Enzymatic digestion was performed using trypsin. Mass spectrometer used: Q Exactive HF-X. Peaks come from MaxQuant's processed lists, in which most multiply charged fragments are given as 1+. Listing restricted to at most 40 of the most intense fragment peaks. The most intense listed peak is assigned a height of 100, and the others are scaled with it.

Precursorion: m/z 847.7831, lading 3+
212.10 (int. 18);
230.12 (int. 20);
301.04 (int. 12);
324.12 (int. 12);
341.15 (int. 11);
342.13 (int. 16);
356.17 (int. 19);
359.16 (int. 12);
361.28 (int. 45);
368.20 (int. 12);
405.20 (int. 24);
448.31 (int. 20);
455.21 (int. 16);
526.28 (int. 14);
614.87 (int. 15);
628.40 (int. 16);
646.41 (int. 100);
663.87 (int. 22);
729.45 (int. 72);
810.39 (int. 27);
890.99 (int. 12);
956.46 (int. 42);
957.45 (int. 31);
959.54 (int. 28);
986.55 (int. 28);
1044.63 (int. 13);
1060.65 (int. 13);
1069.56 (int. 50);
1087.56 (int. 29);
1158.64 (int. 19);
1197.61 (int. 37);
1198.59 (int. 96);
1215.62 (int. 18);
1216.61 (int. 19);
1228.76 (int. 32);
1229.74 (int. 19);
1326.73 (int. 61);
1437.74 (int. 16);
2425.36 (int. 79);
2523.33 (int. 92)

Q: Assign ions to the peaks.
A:
361.28,y3 +PLK[Label:2H(4)]
448.31,y4 +S
646.41,y6 +PT
959.54,y8 +K[Label:2H(4)]T[Phospho]
1158.64,y10 +AQ
1326.73,y12 +PA
663.87,y12(2+)
230.12,b2 +QT
359.16,b3 +E
1087.56,b9
1215.62,b10 +Q
628.40,y6-18
729.45,y7-98
1060.65,y10-98
1228.76,y12-98
614.87,y12-98(2+)
212.10,b2-18
341.15,b3-18
342.13,b3-17
455.21,b4-17
810.39,b7-17
405.20,b7-18(2+)
956.46,b8-18
957.45,b8-17
1069.56,b9-18
1197.61,b10-18
1198.59,b10-17
1437.74,b13-17
356.17,internal-FAH
368.20,internal-QPAA
526.28,internal-HFIQ

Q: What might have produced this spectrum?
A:
1) QTELFAHFIQPAAQK[Label:2H(4)]T[Phospho]PTSPLK[Label:2H(4)]	0.95

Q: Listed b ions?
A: b2, b3, b9 and b10.